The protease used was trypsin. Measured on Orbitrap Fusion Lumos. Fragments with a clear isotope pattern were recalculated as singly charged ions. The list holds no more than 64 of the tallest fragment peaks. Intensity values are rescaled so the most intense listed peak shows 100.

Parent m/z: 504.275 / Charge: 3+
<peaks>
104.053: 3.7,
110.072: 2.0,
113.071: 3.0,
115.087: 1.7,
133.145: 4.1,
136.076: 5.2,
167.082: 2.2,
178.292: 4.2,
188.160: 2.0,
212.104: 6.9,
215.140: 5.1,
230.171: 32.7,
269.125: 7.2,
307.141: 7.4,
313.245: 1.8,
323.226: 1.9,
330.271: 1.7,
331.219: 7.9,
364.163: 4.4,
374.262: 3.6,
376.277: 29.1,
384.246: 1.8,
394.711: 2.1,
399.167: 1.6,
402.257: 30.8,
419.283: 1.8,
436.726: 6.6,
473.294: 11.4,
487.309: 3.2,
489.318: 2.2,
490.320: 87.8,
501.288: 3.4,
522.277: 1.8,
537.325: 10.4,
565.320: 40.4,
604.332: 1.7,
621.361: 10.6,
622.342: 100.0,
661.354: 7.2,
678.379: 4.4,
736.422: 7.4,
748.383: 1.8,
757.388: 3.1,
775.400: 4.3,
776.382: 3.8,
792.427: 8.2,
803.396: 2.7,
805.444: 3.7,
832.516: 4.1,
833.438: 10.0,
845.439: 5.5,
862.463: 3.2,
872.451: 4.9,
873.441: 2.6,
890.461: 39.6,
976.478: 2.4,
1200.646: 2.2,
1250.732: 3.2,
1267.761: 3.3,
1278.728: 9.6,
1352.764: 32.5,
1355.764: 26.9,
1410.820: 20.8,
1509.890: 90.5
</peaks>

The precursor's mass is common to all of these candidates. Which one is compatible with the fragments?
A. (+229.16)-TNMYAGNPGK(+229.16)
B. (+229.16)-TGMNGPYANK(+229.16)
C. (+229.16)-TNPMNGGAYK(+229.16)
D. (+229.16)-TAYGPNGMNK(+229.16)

The answer is D. Ion matches (b and y): 2 for A, 3 for B, 2 for C and 11 for D.

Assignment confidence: secure
Peak labels:
104.053: immonium M
136.076: immonium Y
212.104: internal PN
230.171: whole tag
269.125: internal GPN
331.219: b(1)
374.262: a(2)
376.277: y(1)
384.246: b(2)-H2O
402.257: b(2)
436.726: y(6)-NH3²⁺
473.294: y(2)-NH3
490.320: y(2)
537.325: a(3)
565.320: b(3)
604.332: b(4)-H2O
621.361: y(3)
622.342: b(4)
661.354: y(4)-NH3
678.379: y(4)
775.400: y(5)-NH3
792.427: y(5)
805.444: a(6)
833.438: b(6)
862.463: a(7)
872.451: b(7)-H2O
873.441: b(7)-NH3
890.461: b(7)